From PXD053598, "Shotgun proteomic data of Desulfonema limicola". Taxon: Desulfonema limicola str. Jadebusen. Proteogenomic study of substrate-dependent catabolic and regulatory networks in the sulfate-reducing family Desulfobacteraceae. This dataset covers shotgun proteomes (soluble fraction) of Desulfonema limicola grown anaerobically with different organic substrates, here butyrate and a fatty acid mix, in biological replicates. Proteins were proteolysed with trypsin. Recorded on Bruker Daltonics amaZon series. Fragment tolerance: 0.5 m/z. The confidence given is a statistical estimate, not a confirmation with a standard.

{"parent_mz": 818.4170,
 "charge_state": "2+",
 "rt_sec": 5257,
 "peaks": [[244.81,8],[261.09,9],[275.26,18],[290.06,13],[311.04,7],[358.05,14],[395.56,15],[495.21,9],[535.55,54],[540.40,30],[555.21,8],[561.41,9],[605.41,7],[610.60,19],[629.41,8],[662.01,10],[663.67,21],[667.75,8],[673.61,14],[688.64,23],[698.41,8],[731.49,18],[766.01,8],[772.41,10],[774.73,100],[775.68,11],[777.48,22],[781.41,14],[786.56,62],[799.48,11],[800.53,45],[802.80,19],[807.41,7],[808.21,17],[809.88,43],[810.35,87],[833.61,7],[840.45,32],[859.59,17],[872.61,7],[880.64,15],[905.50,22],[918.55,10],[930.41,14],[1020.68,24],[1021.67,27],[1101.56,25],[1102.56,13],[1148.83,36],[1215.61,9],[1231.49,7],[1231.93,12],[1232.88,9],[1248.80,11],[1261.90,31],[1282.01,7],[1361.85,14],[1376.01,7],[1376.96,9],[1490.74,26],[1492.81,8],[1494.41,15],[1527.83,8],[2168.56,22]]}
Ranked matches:
1. M[+15.9949]LNLQDQNQFLQK: 99%
Molecular formula: C70H114N20O23S
Calculated monoisotopic mass: 1634.8086 Da
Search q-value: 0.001
Protein: Phasin family protein (dnl_32750, A0A975B8S2)
Position in protein: 1-13
Order not shown by the fragments: M1-L2, Q12-K13
Assignments: 275.26 = y2, 535.55 = y4, 663.67 = y5, 777.48 = y6, 905.50 = y7, 1020.68 = y8, 1148.83 = y9, 1261.90 = y10, 1376.01 = y11, 688.64 = y11^2+, 261.09 = b2, 731.49 = b6, 859.59 = b7, 1101.56 = b9, 1248.80 = b10, 1361.85 = b11, 1231.49 = b10-17, 809.88 = parent-18^2+, 1102.56 = b9 M+1